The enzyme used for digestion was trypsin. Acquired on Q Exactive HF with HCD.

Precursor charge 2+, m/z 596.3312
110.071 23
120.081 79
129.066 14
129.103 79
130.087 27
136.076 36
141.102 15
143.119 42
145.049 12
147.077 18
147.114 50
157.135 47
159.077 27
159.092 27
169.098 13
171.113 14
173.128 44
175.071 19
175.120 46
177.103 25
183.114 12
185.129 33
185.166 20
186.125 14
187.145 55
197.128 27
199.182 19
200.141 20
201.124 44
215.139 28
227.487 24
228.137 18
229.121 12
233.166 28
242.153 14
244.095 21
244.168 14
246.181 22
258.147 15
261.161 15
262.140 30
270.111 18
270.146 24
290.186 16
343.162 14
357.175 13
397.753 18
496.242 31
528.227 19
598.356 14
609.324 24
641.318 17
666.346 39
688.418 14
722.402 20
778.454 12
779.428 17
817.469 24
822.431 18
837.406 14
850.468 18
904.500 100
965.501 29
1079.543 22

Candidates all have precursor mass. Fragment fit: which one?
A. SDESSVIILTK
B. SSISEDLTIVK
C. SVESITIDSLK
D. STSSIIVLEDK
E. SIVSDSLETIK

Answer: B

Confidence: high, 99%
Matched peaks:
129.103  y1-H2O
130.087  y1-NH3
147.077  a2
147.114  y1
175.071  b2
246.181  y2
270.146  b3-H2O
357.175  b4-H2O
688.418  y6
817.469  y7
904.500  y8